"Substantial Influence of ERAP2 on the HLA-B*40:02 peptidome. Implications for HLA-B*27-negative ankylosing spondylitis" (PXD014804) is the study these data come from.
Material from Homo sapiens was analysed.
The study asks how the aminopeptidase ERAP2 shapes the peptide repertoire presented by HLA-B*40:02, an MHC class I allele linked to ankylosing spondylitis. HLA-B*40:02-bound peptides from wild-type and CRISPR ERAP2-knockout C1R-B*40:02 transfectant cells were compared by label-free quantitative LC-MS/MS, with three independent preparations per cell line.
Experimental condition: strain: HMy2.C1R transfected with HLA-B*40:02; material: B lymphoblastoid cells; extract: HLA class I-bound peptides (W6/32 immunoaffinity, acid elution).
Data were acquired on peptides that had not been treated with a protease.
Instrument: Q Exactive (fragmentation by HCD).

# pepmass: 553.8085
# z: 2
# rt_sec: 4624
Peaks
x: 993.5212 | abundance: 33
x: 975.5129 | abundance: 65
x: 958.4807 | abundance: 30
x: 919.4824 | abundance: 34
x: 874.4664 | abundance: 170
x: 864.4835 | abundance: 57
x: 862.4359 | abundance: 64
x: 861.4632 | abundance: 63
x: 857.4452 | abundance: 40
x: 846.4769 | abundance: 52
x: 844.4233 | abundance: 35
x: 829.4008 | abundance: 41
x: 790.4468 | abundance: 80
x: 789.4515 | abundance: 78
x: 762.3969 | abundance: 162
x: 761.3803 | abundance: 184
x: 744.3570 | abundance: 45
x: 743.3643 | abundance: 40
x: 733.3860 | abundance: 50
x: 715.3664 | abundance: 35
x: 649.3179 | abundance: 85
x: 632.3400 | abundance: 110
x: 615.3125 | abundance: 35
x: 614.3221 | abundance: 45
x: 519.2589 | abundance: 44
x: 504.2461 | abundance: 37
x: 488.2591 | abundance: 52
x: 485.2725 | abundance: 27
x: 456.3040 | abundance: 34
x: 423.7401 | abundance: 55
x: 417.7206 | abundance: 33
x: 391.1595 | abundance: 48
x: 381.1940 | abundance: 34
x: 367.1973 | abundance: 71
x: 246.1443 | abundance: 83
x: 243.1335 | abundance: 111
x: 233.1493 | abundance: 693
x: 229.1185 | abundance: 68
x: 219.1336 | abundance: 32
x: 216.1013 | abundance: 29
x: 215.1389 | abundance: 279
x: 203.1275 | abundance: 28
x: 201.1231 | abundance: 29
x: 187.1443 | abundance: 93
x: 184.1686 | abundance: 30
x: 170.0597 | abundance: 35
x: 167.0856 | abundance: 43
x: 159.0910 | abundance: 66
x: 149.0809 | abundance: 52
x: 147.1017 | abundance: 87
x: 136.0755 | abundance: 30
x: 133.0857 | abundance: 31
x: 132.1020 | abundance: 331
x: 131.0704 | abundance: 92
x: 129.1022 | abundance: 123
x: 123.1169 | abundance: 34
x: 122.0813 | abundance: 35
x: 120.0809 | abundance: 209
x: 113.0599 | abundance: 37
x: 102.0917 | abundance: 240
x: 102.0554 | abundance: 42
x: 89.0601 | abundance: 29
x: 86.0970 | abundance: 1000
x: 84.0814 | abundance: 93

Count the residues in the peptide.
It contains 9 residues.

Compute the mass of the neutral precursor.
The neutral mass is 1105.602 Da, from (m/z − 1.00728) × 2.

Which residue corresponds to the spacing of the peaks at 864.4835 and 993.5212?
The residue mass of glutamate (E) is 129.0426, which matches the gap of 129.0377.

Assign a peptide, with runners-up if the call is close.
LEKNEFITL
Conf.: very strong, 99%

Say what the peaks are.
immonium L/I (86.0970), y2+ (233.1493), y1+ (132.1020), a2+ (215.1389), immonium F (120.0809), b6+ (761.3803), b7+ (874.4664), b2+ (243.1335), immonium K-NH3 (84.0814), b8+ (975.5129), y7+ (864.4835), y7-H2O++ (423.7401), y7-H2O+ (846.4769), b8++ (488.2591), a6+ (733.3860), int(NEF) (391.1595), b5+ (614.3221), b6-NH3+ (744.3570), int(KNEF) (519.2589), immonium E (102.0554), b7-NH3+ (857.4452), b6-H2O+ (743.3643), int(NEFI) (504.2461), b6++ (381.1940), y8+ (993.5212), b8-NH3+ (958.4807), b4+ (485.2725)